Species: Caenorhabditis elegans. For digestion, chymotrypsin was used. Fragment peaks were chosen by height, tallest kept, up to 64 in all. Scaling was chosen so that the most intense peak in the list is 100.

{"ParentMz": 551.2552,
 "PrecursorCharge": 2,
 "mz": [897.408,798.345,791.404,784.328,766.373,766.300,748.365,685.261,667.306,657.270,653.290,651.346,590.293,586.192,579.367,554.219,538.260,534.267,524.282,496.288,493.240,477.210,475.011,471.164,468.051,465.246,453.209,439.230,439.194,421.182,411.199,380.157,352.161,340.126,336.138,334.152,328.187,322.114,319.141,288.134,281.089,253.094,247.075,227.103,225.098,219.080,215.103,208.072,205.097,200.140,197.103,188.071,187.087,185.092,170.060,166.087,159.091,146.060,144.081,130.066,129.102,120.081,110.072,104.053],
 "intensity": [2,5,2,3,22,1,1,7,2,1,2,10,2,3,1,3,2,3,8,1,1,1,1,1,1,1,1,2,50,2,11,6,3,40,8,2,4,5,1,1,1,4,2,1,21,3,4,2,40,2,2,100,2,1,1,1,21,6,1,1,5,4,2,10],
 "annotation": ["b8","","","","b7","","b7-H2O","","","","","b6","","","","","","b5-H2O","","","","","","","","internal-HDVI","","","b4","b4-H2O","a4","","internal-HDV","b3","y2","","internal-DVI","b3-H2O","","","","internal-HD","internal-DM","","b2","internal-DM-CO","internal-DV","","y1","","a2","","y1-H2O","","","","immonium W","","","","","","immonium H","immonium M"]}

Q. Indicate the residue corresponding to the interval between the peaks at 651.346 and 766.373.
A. The residue mass of aspartate (D) is 115.027, which matches the gap of 115.027.

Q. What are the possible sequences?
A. SHDVIVDMW, near certain

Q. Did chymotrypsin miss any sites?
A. Count: 0.

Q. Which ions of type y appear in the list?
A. y1 and y2.